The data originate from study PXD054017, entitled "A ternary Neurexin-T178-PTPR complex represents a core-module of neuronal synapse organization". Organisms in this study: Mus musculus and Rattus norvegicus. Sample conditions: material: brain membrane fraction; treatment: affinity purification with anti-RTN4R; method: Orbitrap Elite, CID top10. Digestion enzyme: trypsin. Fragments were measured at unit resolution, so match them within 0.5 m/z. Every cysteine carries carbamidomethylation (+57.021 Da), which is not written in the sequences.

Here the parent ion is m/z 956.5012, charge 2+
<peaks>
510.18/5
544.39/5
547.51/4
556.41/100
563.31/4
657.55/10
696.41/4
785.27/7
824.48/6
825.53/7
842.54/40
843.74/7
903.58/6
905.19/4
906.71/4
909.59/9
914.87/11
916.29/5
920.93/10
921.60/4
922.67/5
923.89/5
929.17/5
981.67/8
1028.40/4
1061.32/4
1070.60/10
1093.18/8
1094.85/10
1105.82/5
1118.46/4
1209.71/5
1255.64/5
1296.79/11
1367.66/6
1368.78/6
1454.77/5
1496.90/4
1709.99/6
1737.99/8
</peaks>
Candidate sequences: {"(fo)-GLQNSASDLRGQLQQLR": 0.85}
Modifications: formylation on the N-terminus
Formula: C78H134N28O28
Monoisotopic mass: 1910.9922 Da
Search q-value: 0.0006
Observed mass: 1910.988 Da
Residues the ladder does not order: G1-D8, L9-R10, G11-Q12, Q15-L16
Fragment matches:
<peaks>
510.18/5 <b5-H2O+>
544.39/5 <y4+>
547.51/4 <unknown>
556.41/100 <y9++>
563.31/4 <unknown>
657.55/10 <y5+ or y11++>
696.41/4 <unknown>
785.27/7 <unknown>
824.48/6 <y7-H2O+>
825.53/7 <y7-NH3+>
842.54/40 <y7+>
843.74/7 <y7+ M+1>
903.58/6 <unknown>
905.19/4 <y16-H2O++>
906.71/4 <unknown>
909.59/9 <unknown>
914.87/11 <unknown>
916.29/5 <unknown>
920.93/10 <unknown>
921.60/4 <unknown>
922.67/5 <unknown>
923.89/5 <unknown>
929.17/5 <unknown>
981.67/8 <y8-NH3+>
1028.40/4 <unknown>
1061.32/4 <unknown>
1070.60/10 <b10+>
1093.18/8 <unknown>
1094.85/10 <y9-NH3+>
1105.82/5 <unknown>
1118.46/4 <unknown>
1209.71/5 <y10-NH3+>
1255.64/5 <b12+>
1296.79/11 <y11-NH3+>
1367.66/6 <unknown>
1368.78/6 <b13+>
1454.77/5 <y13-NH3+>
1496.90/4 <b14+>
1709.99/6 <a16+>
1737.99/8 <b16+>
</peaks>